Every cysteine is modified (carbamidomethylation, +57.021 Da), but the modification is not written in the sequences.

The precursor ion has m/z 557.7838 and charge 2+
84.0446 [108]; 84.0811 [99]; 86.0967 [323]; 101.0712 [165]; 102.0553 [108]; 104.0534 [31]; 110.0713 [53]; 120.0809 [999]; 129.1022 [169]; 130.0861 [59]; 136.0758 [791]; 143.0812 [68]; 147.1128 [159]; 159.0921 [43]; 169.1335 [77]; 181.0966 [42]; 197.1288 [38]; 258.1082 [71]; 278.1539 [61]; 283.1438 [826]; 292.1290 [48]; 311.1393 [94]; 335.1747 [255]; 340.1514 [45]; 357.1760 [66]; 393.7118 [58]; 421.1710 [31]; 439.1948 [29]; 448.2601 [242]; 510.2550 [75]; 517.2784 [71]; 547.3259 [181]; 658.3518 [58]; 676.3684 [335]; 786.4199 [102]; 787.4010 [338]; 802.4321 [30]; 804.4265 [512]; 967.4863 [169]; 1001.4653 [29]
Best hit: FYQEVLGMK
P(correct): 99%
Elemental formula: C52H79N11O14S
Mass error: +0.2 ppm
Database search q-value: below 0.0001
Organism: Sordaria macrospora
Observed mass: 1113.553 Da
Residues whose order the peaks leave open: none
Peak annotations:
84.0446 [108] imm. E-H2O; 84.0811 [99] imm. K-NH3; 86.0967 [323] imm. L/I; 101.0712 [165] imm. Q; 102.0553 [108] imm. E; 104.0534 [31] imm. M; 110.0713 [53] unassigned; 120.0809 [999] imm. F; 129.1022 [169] y1-H2O; 130.0861 [59] y1-NH3; 136.0758 [791] imm. Y; 143.0812 [68] unassigned; 147.1128 [159] y1; 159.0921 [43] unassigned; 169.1335 [77] unassigned; 181.0966 [42] unassigned; 197.1288 [38] unassigned; 258.1082 [71] int QE; 278.1539 [61] y2; 283.1438 [826] a2; 292.1290 [48] int YQ; 311.1393 [94] b2; 335.1747 [255] y3; 340.1514 [45] unassigned; 357.1760 [66] int QEV; 393.7118 [58] y7-H2O^2; 421.1710 [31] int YQE; 439.1948 [29] b3; 448.2601 [242] y4; 510.2550 [75] unassigned; 517.2784 [71] unassigned; 547.3259 [181] y5; 658.3518 [58] y6-H2O; 676.3684 [335] y6; 786.4199 [102] y7-H2O; 787.4010 [338] y7-NH3; 802.4321 [30] unassigned; 804.4265 [512] y7; 967.4863 [169] y8; 1001.4653 [29] unassigned

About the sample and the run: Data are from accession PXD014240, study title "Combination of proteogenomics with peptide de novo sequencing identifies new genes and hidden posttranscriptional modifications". The sample under study is from Sordaria macrospora. Sample conditions: strain: R19027 (wild type); genotype: wild type; genome: PRJNA391581; material: mycelium; time: 7 days; medium: BMM liquid medium; method: trypsin digestion, pH 8. Proteins were cut into peptides with trypsin.